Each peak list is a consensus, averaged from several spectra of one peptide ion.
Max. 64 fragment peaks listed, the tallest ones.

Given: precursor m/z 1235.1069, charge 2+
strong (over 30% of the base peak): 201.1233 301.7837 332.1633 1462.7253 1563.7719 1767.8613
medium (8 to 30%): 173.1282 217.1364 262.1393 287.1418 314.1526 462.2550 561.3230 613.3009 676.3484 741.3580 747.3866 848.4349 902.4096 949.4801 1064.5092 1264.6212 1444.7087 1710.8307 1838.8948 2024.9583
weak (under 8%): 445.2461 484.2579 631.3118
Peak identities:
| m/z | ion |
|---|---|
| 262.1393 | y2 +DK |
| 462.2550 | y4 +SL |
| 561.3230 | y5 +V |
| 676.3484 | y6 +D |
| 747.3866 | y7 +A |
| 848.4349 | y8 +T |
| 949.4801 | y9 +T |
| 1064.5092 | y10 +D |
| 1264.6212 | y12 +SI |
| 1462.7253 | y14 +PT |
| 1563.7719 | y15 +T |
| 1710.8307 | y16 +F |
| 1767.8613 | y17 +G |
| 1838.8948 | y18 +A |
| 2024.9583 | y20 +GE |
| 201.1233 | b2 +SL |
| 332.1633 | b3 +M |
| 445.2461 | b4 +L |
| 631.3118 | b6 +GE |
| 1444.7087 | y14-H2O |
| 314.1526 | b3-H2O |
| 484.2579 | b5-H2O |
| 613.3009 | b6-H2O |
| 741.3580 | b8-H2O |
| 173.1282 | a2 |
Best match: SLMLGEAGFTPTSIDTTADVSLDK
How sure: 99%
Lower-ranked matches: none
Modified residues: none; Elemental formula: C106H173N25O40S; Monoisotopic mass: 2468.1992 Da; Share of listed intensity explained: 83%; Species: Escherichia coli; Residues the ladder does not order: S1-L2, G5-E6, P11-T12, S13-I14, S21-L22, D23-K24

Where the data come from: organism=Escherichia coli. Ion dissociation was performed by HCD.